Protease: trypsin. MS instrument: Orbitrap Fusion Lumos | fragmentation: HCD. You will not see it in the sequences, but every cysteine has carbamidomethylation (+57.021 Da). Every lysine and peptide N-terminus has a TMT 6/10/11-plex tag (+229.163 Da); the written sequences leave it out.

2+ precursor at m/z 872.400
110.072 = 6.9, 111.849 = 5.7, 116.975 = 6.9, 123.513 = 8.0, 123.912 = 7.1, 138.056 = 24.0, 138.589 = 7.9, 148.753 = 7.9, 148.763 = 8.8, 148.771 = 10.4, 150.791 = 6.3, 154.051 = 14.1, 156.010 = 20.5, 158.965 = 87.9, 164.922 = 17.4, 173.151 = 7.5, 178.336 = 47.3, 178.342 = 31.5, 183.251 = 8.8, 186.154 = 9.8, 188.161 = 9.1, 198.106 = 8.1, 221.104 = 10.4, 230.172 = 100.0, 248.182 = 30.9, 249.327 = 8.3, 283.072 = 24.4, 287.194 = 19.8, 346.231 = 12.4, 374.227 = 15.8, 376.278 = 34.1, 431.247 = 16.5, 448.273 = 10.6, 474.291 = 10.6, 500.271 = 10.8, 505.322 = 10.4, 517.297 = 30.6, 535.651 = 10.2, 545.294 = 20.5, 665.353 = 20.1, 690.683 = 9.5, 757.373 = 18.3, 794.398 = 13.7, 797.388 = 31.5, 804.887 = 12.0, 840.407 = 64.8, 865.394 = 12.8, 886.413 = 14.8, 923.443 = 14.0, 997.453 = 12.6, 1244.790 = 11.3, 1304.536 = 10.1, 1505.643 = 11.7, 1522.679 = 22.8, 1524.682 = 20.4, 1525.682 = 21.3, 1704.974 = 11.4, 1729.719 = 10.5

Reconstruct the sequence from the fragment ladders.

The precursor, m/z 872.400 with charge state 2+, has neutral mass 1742.785 Da.

From the C-terminus, the y series, with water plus one proton (19.018) as its origin:
y1 376.278: +357.260 = K(+229.16)
y2 505.322: +129.044 = E
y3 665.353: +160.031 = C(+57.02)
y4 794.398: +129.045 = E
y5 923.443: +129.045 = E
Difference between MH+ and the last y ion: 820.35 = a gap that this step does not resolve

b ladder as read from the N-terminus, with a proton (1.007) as the base:
b1 287.194: +286.187 = G with the terminal +229.16
b2 374.227: +87.033 = S
b3 431.247: +57.020 = G
b4 545.294: +114.047 = N

The complement of y 923.443 lies 276.06 from b 545.294: a gap that fits E + M(+15.99) (order open)

What the steps support is GSGN(276.06 Da)EECEK; they leave the rest open.

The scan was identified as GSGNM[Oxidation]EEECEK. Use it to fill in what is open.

276.06: M[Oxidation]E, 276.078 by calculation
Whole peptide: calculated 1742.786 Da, measured 1742.785.

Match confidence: almost certain, 99%
Peak assignments: 376.278 is y1, 505.322 is y2, 665.353 is y3, 794.398 is y4, 923.443 is y5, 287.194 is b1, 374.227 is b2, 431.247 is b3, 545.294 is b4, 757.373 is b6-CH4SO, 886.413 is b7-CH4SO, 1304.536 is b10-CH4SO, 346.231 is a2, 517.297 is a4, 840.407 is parent-CH4SO^2, 230.172 is whole tag